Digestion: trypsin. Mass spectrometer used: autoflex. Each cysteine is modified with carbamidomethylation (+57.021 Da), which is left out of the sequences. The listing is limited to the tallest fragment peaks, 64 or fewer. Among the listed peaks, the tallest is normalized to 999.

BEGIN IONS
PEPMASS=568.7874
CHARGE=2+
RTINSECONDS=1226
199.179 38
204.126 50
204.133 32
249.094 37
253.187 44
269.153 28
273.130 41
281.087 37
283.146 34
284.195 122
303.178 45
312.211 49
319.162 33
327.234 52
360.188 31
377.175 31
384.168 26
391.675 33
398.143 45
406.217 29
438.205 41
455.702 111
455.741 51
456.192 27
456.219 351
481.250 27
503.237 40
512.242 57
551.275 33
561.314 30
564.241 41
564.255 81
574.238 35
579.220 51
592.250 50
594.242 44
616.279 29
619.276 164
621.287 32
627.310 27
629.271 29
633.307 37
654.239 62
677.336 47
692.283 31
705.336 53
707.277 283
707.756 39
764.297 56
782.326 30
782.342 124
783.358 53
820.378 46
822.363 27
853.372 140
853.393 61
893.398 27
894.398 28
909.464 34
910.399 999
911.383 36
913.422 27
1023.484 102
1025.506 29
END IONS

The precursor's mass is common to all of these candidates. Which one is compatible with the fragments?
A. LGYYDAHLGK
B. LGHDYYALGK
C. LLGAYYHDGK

Choose C, LLGAYYHDGK. Matched b and y ion counts: 4 for A, 4 for B and 12 for C.

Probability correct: 99%
Ions assigned:
204.133,y(2)
319.162,y(3)
456.219,y(4)
619.276,y(5)
782.342,y(6)
391.675,y(6)^2
853.393,y(7)
910.399,y(8)
455.702,y(8)^2
1023.484,y(9)
512.242,y(9)^2
284.195,b(3)
438.205,y(4)-H2O
503.237,y(9)-H2O^2
199.179,a(2)
579.220,YYHD internal